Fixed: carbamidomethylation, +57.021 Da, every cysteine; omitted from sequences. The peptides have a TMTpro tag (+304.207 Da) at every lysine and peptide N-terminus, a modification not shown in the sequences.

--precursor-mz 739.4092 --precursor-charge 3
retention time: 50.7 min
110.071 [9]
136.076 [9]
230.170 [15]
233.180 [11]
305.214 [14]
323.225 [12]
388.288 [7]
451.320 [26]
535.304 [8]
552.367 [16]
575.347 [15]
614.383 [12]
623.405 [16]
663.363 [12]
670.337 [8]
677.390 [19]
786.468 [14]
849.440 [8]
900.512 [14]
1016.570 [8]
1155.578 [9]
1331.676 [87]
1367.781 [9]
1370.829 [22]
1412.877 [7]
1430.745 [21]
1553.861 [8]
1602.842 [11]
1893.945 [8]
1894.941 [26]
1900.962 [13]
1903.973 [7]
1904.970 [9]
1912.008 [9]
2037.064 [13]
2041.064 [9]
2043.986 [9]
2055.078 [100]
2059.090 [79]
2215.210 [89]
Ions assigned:
| m/z | ion |
|---|---|
| 136.076 | imm. Y |
| 305.214 | whole tag |
| 451.320 | y1 |
| 535.304 | b7-18^2+ |
| 552.367 | y2 |
| 623.405 | y3 |
| 677.390 | b3 |
| 786.468 | y4 |
| 1016.570 | b6 |
| 1331.676 | b9 |
| 1430.745 | b10 |
Proposed peptide: RTDIPEAEDVYATK 0.99
Modified residues: only the fixed ones
Elemental formula: C85[13C]14H160N20[15N]4O32
Monoisotopic mass: 2215.1982 Da
Error: +3.4 ppm
Matched intensity: 30%
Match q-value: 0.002
From protein: Leucine-rich repeat LGI family, member 4 (Lgi4, F7FDT1)
Residues: 400-413
Taxon: Rattus norvegicus
Measured neutral mass: 2215.206 Da
Order not shown by the fragments: R1-D3, I4-E6, A7-D9

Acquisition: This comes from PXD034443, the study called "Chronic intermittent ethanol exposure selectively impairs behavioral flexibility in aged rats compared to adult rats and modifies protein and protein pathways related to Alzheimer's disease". Sample source (organism): Rattus norvegicus. Sample conditions: material: hippocampus; time: aged (70 weeks old at start); tmt mix: ethanol gavage and water gavage rats; fraction: 16. The sample was digested using trypsin. MS/MS acquired on Q Exactive HF.